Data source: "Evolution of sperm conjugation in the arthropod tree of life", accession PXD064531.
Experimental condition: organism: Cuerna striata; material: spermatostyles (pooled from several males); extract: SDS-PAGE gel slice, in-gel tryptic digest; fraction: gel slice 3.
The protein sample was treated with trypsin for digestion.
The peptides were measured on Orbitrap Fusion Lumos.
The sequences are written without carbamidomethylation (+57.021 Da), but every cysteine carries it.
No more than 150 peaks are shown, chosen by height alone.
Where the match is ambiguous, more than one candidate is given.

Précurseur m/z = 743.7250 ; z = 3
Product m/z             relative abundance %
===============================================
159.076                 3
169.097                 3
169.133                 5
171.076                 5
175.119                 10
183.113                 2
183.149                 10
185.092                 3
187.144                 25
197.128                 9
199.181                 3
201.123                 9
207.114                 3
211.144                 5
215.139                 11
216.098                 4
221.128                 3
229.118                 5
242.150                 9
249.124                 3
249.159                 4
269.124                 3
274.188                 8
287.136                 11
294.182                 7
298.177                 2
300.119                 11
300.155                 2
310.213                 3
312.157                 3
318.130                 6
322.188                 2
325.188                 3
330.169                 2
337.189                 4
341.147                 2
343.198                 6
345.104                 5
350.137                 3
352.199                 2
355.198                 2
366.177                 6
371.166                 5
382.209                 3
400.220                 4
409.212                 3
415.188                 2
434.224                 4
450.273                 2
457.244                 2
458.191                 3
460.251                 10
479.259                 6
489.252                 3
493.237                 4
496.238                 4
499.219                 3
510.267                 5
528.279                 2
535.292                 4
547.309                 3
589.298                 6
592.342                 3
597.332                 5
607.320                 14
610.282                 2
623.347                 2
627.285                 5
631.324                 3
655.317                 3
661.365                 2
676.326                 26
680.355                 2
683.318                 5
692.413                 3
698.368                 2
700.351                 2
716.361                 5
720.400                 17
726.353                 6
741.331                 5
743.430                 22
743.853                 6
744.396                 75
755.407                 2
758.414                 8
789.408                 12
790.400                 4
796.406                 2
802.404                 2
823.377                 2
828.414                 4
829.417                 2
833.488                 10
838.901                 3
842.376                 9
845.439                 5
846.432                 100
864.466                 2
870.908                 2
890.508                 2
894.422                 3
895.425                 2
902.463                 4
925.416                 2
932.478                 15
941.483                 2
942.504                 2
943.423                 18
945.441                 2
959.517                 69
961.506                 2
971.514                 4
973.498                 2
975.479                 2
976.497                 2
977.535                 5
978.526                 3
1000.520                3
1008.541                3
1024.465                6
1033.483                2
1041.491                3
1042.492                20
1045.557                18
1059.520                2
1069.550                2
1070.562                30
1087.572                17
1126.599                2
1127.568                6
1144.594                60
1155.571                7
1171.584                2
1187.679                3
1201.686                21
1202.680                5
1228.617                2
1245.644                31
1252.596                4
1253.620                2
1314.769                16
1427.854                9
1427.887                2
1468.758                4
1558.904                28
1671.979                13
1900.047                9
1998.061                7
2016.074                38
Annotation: y2 294.182, y3 409.212, y4 496.238, y5 627.285, y6 741.331, y6^2 371.166, y7 842.376, y8 943.423, y9 1042.492, y10 1155.571, b2 229.118, b3 366.177, b4 479.259, b5 607.320, b6 720.400, b7 833.488, b8 890.508, b9 977.535, b11 1187.679, y8-18 925.416, y9-18 1024.465, b5-18 589.298, b6-17^2 352.199, b9-18 959.517, b17-17^2 902.463, a2 201.123, a6 692.413, int. SPI 298.177, int. PIV 310.213, int. SDF 350.137, int. IGSP 355.198
Match: IDHLQLIGSPIVTTNMSDFK [99%]
Elemental formula: C99H161N25O31S
Bonds covered: 17 of 19
Source protein: PITH domain-containing protein (g.15831, A0A1B6H2V4)
Protein positions: 259-278
Observed mass: 2228.153 Da
Further peaks fit a co-eluting peptide: GALTGQLGLSEGEVR (2+), giving y1 175.119, b3 242.150, y2 274.188, b4 343.198, b5 400.220, y4 460.251, b6 528.279, y6 676.326, y7 789.408, y8 846.432, y10 1087.572, y11 1144.594, y12 1245.644